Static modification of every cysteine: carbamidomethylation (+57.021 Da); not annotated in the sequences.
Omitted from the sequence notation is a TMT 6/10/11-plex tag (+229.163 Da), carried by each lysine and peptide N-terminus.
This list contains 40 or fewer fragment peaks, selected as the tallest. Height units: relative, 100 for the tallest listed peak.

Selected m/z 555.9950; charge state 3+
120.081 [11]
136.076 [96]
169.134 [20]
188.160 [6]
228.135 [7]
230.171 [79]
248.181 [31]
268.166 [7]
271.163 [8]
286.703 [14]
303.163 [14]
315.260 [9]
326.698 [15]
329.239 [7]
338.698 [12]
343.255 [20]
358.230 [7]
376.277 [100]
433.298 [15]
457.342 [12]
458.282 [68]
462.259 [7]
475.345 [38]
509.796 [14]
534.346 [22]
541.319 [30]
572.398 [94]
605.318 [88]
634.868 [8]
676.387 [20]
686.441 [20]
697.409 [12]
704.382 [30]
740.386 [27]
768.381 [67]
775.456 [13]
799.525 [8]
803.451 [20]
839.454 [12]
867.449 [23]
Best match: LDM[+15.9949]YVLNPVK (confidence 99%)
Elemental formula: C71[13C]8H130N14[15N]2O20S | Calculated monoisotopic mass: 1664.9577 Da | Mass error: +3.3 ppm | Intensity explained: 77% | Cleavages seen: 9 of 9 | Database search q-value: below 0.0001 | Source protein: Microtubule-associated protein 1A (Map1a, Q9QYR6) | Measured neutral mass: 1664.963 Da | Order taken from the database: none
Annotation: immonium Y (136.076); LN internal (228.135); whole tag (230.171); y3²⁺ (286.703); a1 (315.260); b1 (343.255); y1 (376.277); b2 (458.282); y2 (475.345); b3-CH4SO (541.319); y3 (572.398); b3 (605.318); y4 (686.441); b4-CH4SO (704.382); a4 (740.386); b4 (768.381); y5 (799.525); b5-CH4SO (803.451); a5 (839.454); b5 (867.449)

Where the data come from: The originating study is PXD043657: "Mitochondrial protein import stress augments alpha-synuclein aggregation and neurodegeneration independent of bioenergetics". The sample comes from Mus musculus. The sample: material: spinal cord, Triton X-100 insoluble fraction; extract: 0.5% Triton X-100 insoluble fraction. Protein digestion was performed with trypsin. The instrument in this experiment was Orbitrap Fusion Lumos.